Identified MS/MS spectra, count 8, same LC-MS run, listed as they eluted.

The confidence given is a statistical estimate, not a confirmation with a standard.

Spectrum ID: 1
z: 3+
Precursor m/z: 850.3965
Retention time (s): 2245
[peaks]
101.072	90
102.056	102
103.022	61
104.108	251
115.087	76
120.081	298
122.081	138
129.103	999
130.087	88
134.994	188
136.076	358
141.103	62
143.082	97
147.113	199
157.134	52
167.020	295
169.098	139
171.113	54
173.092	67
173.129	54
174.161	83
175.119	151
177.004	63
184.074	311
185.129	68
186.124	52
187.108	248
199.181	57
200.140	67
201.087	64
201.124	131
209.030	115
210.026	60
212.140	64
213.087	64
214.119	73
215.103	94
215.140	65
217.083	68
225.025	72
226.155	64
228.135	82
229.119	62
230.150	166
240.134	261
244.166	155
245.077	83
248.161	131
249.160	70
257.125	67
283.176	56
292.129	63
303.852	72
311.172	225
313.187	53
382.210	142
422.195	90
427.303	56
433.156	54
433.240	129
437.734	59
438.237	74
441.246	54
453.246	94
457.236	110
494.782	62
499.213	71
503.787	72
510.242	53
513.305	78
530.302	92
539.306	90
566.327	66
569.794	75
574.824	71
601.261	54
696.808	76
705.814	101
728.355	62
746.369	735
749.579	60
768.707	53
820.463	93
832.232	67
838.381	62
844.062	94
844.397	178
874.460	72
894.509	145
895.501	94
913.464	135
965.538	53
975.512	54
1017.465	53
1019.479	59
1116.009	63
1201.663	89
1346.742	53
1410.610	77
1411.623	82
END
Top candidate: EDFKDRIDEFDYTKPTDGQTK picked at isotope +1
Reliability: 90%
Fragment ions: 147.113 y1; 248.161 y2; 433.240 y4; 746.369 y7; 874.460 y8; 437.734 y8^2; 975.512 y9; 569.794 y10^2; 768.707 y19^3; 245.077 b2; 1019.479 b8; 510.242 b8^2; 1410.610 b11; 705.814 b11^2; 129.103 y1-H2O; 130.087 y1-NH3; 230.150 y2-H2O; 728.355 y7-H2O; 696.808 b11-H2O^2; 102.056 a1; 217.083 a2; 844.062 parent-H2O^3; 844.397 parent-NH3^3; 499.213 int PTDGQ; 101.072 immonium Q; 120.081 immonium F; 136.076 immonium Y; 438.237 y8^2+i; 1411.623 b11+i

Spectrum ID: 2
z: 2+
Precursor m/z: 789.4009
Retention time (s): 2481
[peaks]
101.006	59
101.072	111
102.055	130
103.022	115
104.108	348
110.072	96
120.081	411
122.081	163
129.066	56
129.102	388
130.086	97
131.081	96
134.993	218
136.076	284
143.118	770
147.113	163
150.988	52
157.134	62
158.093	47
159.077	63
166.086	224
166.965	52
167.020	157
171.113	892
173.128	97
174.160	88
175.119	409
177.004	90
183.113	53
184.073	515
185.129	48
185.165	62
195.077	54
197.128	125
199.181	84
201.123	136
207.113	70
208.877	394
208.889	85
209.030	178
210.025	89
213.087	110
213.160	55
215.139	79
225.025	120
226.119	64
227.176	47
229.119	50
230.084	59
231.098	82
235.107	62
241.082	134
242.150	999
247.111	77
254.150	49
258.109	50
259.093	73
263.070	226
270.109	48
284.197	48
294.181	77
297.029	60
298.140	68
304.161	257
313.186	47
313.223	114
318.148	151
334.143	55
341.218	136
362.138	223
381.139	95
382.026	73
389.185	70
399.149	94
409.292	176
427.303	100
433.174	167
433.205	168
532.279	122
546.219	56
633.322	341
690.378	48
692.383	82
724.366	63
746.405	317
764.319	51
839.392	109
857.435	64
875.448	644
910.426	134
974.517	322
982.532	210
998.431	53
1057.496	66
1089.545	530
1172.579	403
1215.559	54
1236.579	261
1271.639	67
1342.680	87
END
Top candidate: AVAVM[Oxidation]DVELTVEER picked at isotope +1
Reliability: 99%
Fragment ions: 175.119 y1; 304.161 y2; 433.205 y3; 532.279 y4; 633.322 y5; 746.405 y6; 875.448 y7; 974.517 y8; 1089.545 y9; 1236.579 y10; 171.113 b2; 242.150 b3; 341.218 b4; 158.093 y1-NH3; 857.435 y7-H2O; 1172.579 y10-CH4SO; 1342.680 y12-CH4SO; 143.118 a2; 313.223 a4; 318.148 int AVM[Oxidation]; 362.138 int VM[Oxidation]D; 433.174 int AVM[Oxidation]D; 102.055 immonium E

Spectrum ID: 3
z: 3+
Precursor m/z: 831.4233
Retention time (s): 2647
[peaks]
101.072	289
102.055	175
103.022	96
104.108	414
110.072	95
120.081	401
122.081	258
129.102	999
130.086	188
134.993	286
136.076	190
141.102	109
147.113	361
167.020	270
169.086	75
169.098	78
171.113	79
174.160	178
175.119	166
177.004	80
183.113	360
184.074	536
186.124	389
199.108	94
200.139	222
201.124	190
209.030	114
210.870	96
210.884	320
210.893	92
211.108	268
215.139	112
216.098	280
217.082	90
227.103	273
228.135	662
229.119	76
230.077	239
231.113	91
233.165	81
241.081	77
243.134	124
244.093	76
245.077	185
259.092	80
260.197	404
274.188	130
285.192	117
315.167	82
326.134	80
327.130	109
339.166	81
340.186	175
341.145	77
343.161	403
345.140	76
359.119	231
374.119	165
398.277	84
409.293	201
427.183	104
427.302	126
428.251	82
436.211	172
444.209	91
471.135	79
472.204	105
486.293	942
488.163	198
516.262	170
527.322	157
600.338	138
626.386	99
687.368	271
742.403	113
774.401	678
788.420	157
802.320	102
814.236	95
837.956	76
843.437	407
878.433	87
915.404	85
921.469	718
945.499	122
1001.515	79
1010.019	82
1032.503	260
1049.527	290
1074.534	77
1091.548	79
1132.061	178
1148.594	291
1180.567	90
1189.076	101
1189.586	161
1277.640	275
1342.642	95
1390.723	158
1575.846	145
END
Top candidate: INDEESQVGKIEVQFSSNPELK picked at isotope +2
Reliability: 99%
Fragment ions: 147.113 y1; 260.197 y2; 486.293 y4; 600.338 y5; 687.368 y6; 774.401 y7; 921.469 y8; 1049.527 y9; 1148.594 y10; 1277.640 y11; 1390.723 y12; 1575.846 y14; 788.420 y14^2; 837.956 y15^2; 945.499 y17^2; 1010.019 y18^2; 1132.061 y20^2; 1189.076 y21^2; 228.135 b2; 343.161 b3; 472.204 b4; 915.404 b8; 1342.642 b12; 129.102 y1-H2O; 130.086 y1-NH3; 1032.503 y9-NH3; 516.262 y9-H2O^2; 1001.515 y18-NH3^2; 1180.567 y21-NH3^2; 211.108 b2-NH3; 326.134 b3-NH3; 200.139 a2; 315.167 a3; 444.209 a4; 186.124 int GK; 199.108 int PE-CO; 201.124 int EV-CO; 215.139 int IE-CO; 216.098 int SQ; 217.082 int ES; 227.103 int PE; 229.119 int EV; 230.077 int ND; 241.081 int EE-H2O; 243.134 int IE; 245.077 int DE; 259.092 int EE; 285.192 int VGK; 327.130 int ESQ-H2O; 340.186 int PEL; 341.145 int NPE; 345.140 int ESQ; 359.119 int NDE; 374.119 int DEE; 398.277 int VGKI; 428.251 int GKIE; 488.163 int NDEE; 101.072 immonium Q; 102.055 immonium E; 120.081 immonium F; 1189.586 y21^2+i

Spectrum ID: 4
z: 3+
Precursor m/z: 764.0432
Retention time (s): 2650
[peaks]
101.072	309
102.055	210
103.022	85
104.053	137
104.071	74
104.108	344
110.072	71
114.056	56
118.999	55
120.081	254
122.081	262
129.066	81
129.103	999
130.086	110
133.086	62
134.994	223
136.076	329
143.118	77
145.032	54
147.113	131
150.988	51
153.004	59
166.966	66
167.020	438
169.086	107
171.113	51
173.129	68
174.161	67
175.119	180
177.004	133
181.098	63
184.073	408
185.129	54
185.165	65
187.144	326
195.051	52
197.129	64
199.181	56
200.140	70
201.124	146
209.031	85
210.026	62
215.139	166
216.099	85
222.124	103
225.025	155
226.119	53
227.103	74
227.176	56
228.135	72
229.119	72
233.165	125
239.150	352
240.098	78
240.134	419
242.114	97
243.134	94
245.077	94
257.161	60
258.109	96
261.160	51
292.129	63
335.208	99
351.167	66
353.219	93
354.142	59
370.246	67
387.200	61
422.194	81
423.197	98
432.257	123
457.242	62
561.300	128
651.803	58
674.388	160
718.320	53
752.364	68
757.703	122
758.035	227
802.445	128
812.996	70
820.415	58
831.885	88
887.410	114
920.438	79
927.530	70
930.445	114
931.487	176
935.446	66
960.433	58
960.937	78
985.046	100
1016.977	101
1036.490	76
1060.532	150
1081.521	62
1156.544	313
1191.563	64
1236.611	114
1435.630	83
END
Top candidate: QKLEQNLDEMEEQLEREK picked at isotope +1
Reliability: 99%
Fragment ions: 147.113 y1; 432.257 y3; 561.300 y4; 674.388 y5; 802.445 y6; 931.487 y7; 1060.532 y8; 1191.563 y9; 1435.630 y11; 718.320 y11^2; 831.885 y13^2; 960.433 y15^2; 1016.977 y16^2; 257.161 b2; 370.246 b3; 129.103 y1-H2O; 130.086 y1-NH3; 457.242 y7-H2O^2; 651.803 y10-H2O^2; 887.410 y14-NH3^2; 239.150 b2-H2O; 240.134 b2-NH3; 120.081 b2-H2O^2; 353.219 b3-NH3; 1081.521 b9-NH3; 920.438 b15-H2O^2; 101.072 a1; 757.703 parent-H2O^3; 758.035 parent-NH3^3; 102.055 immonium E; 104.053 immonium M; 960.937 y15^2+i

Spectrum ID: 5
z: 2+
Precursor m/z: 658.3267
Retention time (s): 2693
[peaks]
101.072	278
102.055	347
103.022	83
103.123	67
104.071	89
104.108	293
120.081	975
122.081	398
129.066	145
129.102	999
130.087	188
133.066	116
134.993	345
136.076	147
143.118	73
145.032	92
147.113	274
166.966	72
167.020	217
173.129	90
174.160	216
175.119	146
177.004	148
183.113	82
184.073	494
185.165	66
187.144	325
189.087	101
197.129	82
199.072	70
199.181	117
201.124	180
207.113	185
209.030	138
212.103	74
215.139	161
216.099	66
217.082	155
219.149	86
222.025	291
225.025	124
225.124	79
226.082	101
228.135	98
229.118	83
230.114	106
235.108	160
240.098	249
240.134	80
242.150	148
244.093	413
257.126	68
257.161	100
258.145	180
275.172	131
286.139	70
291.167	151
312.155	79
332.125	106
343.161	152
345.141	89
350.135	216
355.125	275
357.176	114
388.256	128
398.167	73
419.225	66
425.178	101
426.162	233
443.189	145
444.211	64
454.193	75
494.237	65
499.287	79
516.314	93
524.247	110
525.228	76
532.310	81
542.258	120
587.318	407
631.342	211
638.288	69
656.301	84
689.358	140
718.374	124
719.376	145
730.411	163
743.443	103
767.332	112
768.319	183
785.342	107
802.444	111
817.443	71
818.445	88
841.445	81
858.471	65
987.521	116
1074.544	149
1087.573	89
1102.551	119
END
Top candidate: FSDFVADLQSGK picked at isotope +2
Reliability: 98%
Fragment ions: 147.113 y1; 291.167 y3; 419.225 y4; 532.310 y5; 718.374 y7; 817.443 y8; 235.108 b2; 350.135 b3; 129.102 y1-H2O; 130.087 y1-NH3; 332.125 b3-H2O; 207.113 a2; 101.072 immonium Q; 120.081 immonium F; 719.376 y7+i; 818.445 y8+i

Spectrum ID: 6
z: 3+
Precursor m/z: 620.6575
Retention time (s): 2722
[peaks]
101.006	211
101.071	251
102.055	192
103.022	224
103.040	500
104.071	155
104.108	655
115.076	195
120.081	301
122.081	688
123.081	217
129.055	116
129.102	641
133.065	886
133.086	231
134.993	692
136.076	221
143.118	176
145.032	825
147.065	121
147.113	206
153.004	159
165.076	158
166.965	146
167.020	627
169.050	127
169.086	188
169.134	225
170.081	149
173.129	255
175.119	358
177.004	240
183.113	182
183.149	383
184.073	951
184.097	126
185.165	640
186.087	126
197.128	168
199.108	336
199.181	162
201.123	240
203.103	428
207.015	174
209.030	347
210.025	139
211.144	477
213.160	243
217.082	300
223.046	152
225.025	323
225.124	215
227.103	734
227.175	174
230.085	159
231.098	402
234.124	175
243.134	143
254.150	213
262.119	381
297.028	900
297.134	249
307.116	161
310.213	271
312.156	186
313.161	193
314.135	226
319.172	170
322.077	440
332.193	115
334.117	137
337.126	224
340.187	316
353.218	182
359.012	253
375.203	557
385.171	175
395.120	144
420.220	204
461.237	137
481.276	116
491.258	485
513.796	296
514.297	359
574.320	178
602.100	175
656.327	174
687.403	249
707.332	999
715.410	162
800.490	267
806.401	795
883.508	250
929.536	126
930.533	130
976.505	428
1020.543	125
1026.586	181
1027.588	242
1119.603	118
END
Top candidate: TETAPVGVQGIVSEATGSR picked at isotope +1
Reliability: 99%
Fragment ions: 175.119 y1; 319.172 y3; 420.220 y4; 491.258 y5; 707.332 y7; 806.401 y8; 976.505 y10; 231.098 b2; 656.327 b7; 314.135 b3-H2O; 385.171 b4-H2O; 203.103 a2; 101.071 immonium Q; 102.055 immonium E

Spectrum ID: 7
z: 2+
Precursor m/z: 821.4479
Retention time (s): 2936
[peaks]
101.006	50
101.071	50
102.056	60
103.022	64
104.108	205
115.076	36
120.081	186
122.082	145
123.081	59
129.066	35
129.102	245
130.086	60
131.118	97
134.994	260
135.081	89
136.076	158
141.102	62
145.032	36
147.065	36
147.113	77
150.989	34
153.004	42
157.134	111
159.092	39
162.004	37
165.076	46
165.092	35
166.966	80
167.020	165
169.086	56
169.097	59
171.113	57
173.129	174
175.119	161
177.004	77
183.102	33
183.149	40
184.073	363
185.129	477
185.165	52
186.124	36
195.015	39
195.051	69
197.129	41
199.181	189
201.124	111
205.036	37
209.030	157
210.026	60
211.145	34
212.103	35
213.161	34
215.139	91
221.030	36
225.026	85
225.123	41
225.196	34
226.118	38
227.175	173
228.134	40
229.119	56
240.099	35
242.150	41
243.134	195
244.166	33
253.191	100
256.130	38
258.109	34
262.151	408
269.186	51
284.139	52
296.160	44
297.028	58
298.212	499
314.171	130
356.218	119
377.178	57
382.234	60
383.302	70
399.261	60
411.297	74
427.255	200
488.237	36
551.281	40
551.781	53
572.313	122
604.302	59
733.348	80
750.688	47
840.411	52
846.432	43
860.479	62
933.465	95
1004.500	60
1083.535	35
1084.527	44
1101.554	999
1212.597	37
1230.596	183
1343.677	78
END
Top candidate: LALLEPASLEQVDSR picked at isotope +1
Reliability: 99%
Fragment ions: 175.119 y1; 262.151 y2; 377.178 y3; 604.302 y5; 733.348 y6; 846.432 y7; 933.465 y8; 1004.500 y9; 1101.554 y10; 551.281 y10^2; 1230.596 y11; 1343.677 y12; 185.129 b2; 298.212 b3; 411.297 b4; 1083.535 y10-H2O; 1084.527 y10-NH3; 1212.597 y11-H2O; 157.134 a2; 383.302 a4; 256.130 int PAS; 356.218 int LLE; 427.255 int ALLE; 101.071 immonium Q; 102.056 immonium E; 551.781 y10^2+i

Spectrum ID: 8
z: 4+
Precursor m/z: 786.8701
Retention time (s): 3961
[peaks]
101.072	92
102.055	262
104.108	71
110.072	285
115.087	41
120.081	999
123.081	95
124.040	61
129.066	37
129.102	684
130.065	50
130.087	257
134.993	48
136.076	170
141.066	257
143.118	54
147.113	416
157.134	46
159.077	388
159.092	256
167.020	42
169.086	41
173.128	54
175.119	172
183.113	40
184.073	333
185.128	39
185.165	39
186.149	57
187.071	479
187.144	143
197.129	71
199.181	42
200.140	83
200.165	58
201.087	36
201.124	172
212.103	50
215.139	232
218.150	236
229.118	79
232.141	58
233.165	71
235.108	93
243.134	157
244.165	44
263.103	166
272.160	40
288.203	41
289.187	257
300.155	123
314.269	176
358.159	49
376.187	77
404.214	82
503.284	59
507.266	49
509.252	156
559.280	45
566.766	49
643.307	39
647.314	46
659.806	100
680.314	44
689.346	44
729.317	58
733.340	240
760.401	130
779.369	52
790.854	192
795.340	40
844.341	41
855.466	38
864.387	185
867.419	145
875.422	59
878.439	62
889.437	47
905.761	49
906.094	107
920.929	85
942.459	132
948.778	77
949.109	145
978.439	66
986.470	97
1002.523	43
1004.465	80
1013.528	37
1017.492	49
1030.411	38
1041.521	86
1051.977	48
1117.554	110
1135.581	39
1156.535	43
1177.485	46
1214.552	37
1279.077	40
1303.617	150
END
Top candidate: GEIEDIREVFDLFDFWDGRDGEVDAAK picked at isotope +1
Reliability: 99%
Fragment ions: 147.113 y1; 218.150 y2; 289.187 y3; 404.214 y4; 503.284 y5; 689.346 y7; 1017.492 y10; 509.252 y10^2; 566.766 y11^2; 659.806 y12^2; 733.340 y13^2; 790.854 y14^2; 864.387 y15^2; 920.929 y16^2; 978.439 y17^2; 1051.977 y18^2; 867.419 y22^3; 905.761 y23^3; 948.778 y24^3; 986.470 y25^3; 187.071 b2; 300.155 b3; 942.459 b8; 1041.521 b9; 1303.617 b11; 129.102 y1-H2O; 130.087 y1-NH3; 200.140 y2-H2O; 201.124 y2-NH3; 643.307 b11-H2O^2; 159.077 a2; 272.160 a3; 1013.528 a9; 215.139 int EI-CO; 229.118 int DI; 235.108 int FD-CO; 243.134 int EI; 263.103 int FD; 358.159 int IED; 376.187 int EVF; 102.055 immonium E; 120.081 immonium F; 159.092 immonium W; 906.094 y23^3+i; 949.109 y24^3+i

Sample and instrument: The sample analysed here came from Macrostomum lignano. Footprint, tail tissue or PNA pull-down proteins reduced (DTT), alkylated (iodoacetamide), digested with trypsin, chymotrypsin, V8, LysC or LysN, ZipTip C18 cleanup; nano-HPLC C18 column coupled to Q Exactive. Sample conditions: strain: DV1. Protease used: trypsin. Instrument = Q Exactive; fragmentation = HCD.